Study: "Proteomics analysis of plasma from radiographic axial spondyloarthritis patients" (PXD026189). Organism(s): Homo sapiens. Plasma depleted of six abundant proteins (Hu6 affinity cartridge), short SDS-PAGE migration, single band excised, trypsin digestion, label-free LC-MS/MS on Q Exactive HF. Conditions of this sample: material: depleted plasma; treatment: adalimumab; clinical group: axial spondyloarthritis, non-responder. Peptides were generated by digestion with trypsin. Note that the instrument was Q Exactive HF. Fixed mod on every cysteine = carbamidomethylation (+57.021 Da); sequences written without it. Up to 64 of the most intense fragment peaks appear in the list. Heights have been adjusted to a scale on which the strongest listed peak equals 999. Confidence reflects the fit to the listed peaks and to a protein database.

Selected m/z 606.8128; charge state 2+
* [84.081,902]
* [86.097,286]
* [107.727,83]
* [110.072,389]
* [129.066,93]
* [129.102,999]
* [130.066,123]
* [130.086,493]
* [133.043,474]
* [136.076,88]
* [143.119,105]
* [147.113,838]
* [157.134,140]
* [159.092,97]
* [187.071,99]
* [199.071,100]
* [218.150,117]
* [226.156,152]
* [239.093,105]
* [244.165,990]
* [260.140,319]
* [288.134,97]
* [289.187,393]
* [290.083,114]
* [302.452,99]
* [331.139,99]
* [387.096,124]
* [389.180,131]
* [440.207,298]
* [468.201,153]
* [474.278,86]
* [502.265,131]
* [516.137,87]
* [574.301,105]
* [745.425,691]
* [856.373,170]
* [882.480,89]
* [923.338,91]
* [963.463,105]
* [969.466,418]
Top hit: VACHPGYALPK (0.99)
Molecular formula: C55H85N15O14S | Calculated mass: 1211.6121 Da | Mass error: -0.9 ppm | Explained intensity: 75% | Bond coverage: 5 of 10 | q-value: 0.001 | From protein: Complement factor H (CFH, P08603) | Protein positions: 414-424 | Organism: Homo sapiens | Neutral mass: 1211.611 Da | Order taken from the database: V1-C3, P5-A8
Ions assigned: 84.081 imm. K-NH3; 86.097 imm. L/I; 110.072 imm. H; 129.102 y1-H2O; 130.086 y1-NH3; 133.043 imm. C(cam); 136.076 imm. Y; 143.119 a2; 147.113 y1; 226.156 y2-H2O; 244.165 y2; 331.139 b3; 389.180 internal PGYA; 440.207 a4; 468.201 b4; 502.265 internal PGYAL; 745.425 y7; 856.373 b8; 882.480 y8; 969.466 b9